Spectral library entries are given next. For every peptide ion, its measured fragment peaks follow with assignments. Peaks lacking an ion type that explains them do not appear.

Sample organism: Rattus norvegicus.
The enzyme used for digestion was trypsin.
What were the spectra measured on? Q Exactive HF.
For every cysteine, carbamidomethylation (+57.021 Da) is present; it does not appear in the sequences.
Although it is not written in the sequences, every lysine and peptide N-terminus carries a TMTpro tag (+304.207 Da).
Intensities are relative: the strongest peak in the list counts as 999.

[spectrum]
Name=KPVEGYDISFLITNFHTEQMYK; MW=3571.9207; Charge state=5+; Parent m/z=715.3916
mz	INTENSITY	Annotation
110.071	297	immonium H
120.081	572	immonium F
136.076	274	immonium Y
169.134	21	int PV-CO
183.113	20	int IS-H2O
187.144	34	int IT-CO
197.128	27	int PV
201.123	70	int IS
207.113	57	int SF-CO
215.139	29	int IT
216.098	26	int TN
235.108	37	int SF
239.114	29	int HT
257.140	21	int FH-CO
279.099	23	int YD
285.135	40	int FH
305.215	78	tag ion
311.172	18	int ITN-H2O
329.181	19	int ITN
348.192	19	int ISF
451.320	323	y1+
496.215	21	int HTEQ
500.226	27	int TNFH
614.384	156	y2+
661.283	28	int PVEGYD
694.347	21	y8++
709.522	32	a1+
737.517	216	b1+
745.424	110	y3+
856.457	28	y4-NH3+
933.638	168	b3+
1002.525	71	y5+
1034.686	21	a4+
1062.681	213	b4+
1103.567	89	y6+
1119.703	249	b5+
1222.620	57	y7-H2O+
1240.633	46	y7+
1254.771	72	a6+
1282.766	140	b6+
1369.695	19	y8-H2O+
1379.785	19	b7-H2O+
1397.793	999	b7+
1482.884	29	a8+
1510.878	119	b8+
1569.915	26	a9+
1579.899	417	b9-H2O+
1585.775	30	y10-NH3+
1597.910	208	b9+
1602.789	53	y10+
1715.874	29	y11+
1726.967	78	b10-H2O+
1744.967	76	b10+
1858.064	22	b11+
Match confidence: very strong

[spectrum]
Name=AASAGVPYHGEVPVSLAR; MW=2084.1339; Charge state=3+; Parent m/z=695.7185
mz	INTENSITY	Annotation
110.071	587	immonium H
136.076	23	immonium Y
158.092	17	y1-NH3+
175.119	96	y1+
195.088	46	int HG
229.129	16	y2-NH3+
233.128	73	int PY-CO
246.156	14	y2+
261.125	21	int PY
273.134	14	int YH-CO
284.161	14	int PVS
301.129	27	int YH
305.214	34	tag ion
306.120	18	int HGE-H2O
324.130	50	int HGE
348.257	16	a1+
376.252	65	b1+
398.182	64	int PYH
423.199	52	int HGEV
446.271	20	y4+
447.289	57	b2+
455.204	12	int PYHG
516.310	29	b3-H2O+
534.321	82	b3+
545.341	14	y5+
584.247	55	int PYHGE
587.347	43	b4-H2O+
605.358	102	b4+
625.367	40	y6-NH3+
642.394	445	y6+
662.380	763	b5+
683.315	59	int PYHGEV
733.453	207	a6+
741.462	226	y7+
743.437	27	b6-H2O+
761.448	759	b6+
852.494	13	y8-H2O+
858.500	63	b7+
870.504	165	y8+
909.516	22	y9-H2O+
927.526	999	y9+
993.569	50	a8+
1021.564	162	b8+
1046.575	30	y10-H2O+
1047.559	15	y10-NH3+
1064.585	694	y10+
1130.627	33	a9+
1158.623	49	b9+
1215.644	60	b10+
1227.650	199	y11+
1306.690	36	y12-H2O+
1316.692	39	a11+
1324.701	620	y12+
1344.688	147	b11+
1415.761	23	a12+
1423.769	20	y13+
1443.756	104	b12+
1480.792	30	y14+
1551.830	18	y15+
1638.866	40	y16+
1708.896	34	b15-H2O+
2085.142	198	precursor+
Match confidence: very strong

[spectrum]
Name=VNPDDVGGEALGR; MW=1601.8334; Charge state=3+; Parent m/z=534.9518
mz	INTENSITY	Annotation
175.119	81	y1+
213.087	128	int PD
215.114	48	y2-NH3+
244.093	89	int GGE
305.214	93	tag ion
315.130	59	int GGEA
328.114	263	int PDD
345.224	64	y3+
376.288	55	a1+
404.283	340	b1+
416.262	135	y4+
490.333	74	a2+
518.325	748	b2+
545.305	61	y5+
602.326	122	y6+
659.347	999	y7+
730.406	101	b4+
758.416	157	y8+
845.432	480	b5+
873.442	210	y9+
Match confidence: very strong

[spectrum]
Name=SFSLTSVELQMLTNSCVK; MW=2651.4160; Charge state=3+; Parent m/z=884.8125
mz	INTENSITY	Annotation
120.081	45	immonium F
159.113	38	int SV-CO
187.108	34	int SV
197.128	39	int LT-H2O
201.123	28	int SL
215.139	41	int LT
216.098	25	int TN
229.118	66	int VE
242.150	80	int LQ
260.106	28	int QM
303.130	25	int TNS
305.214	98	tag ion
316.150	58	int SVE
353.181	46	int ELQ-H2O
371.192	48	int ELQ
373.190	34	int LQM
417.197	26	int TSVE
451.320	569	y1+
539.315	49	b2+
550.389	230	y2+
608.336	56	b3-H2O+
710.420	249	y3+
721.421	100	b4-H2O+
739.432	335	b4+
779.441	43	y4-H2O+
797.451	314	y4+
822.468	165	b5-H2O+
840.479	386	b5+
894.467	104	y5-NH3+
899.520	37	a6+
909.497	999	b6-H2O+
927.511	364	b6+
995.515	117	y6-NH3+
998.586	55	a7+
1008.569	654	b7-H2O+
1012.542	358	y6+
1026.580	317	b7+
1108.606	77	y7-NH3+
1125.626	176	y7+
1137.612	98	b8-H2O+
1155.622	839	b8+
1239.637	44	y8-NH3+
1256.667	84	y8+
1268.708	271	b9+
1396.765	129	b10+
1527.805	156	b11+
Match confidence: very strong

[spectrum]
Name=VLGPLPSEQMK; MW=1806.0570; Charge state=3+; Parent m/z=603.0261
mz	INTENSITY	Annotation
157.097	93	int PS-CO
167.081	147	int PS-H2O
183.149	45	int PL-CO
185.092	132	int PS
189.087	20	int SE-CO
199.071	19	int SE-H2O
211.144	20	int PL
217.082	36	int SE
240.098	41	int EQ-H2O
258.108	27	int EQ
296.124	137	int PSE-H2O
305.215	109	tag ion
314.135	81	int PSE
345.140	32	int SEQ
376.288	151	a1+
404.283	351	b1+
442.193	143	int PSEQ
451.320	669	y1+
489.372	22	a2+
503.272	13	y6-H2O++
503.764	14	y6-NH3++
517.367	252	b2+
573.234	14	int PSEQM
574.388	999	b3+
582.360	442	y2+
671.441	119	b4+
692.407	28	y3-H2O+
693.393	137	y3-NH3+
710.420	223	y3+
756.530	455	a5+
784.525	835	b5+
821.451	33	y4-H2O+
839.462	91	y4+
908.482	24	y5-H2O+
909.467	50	y5-NH3+
926.493	179	y5+
950.599	13	b7-H2O+
968.611	24	b7+
1005.535	15	y6-H2O+
1006.523	15	y6-NH3+
1023.546	256	y6+
1097.652	25	b8+
Match confidence: very strong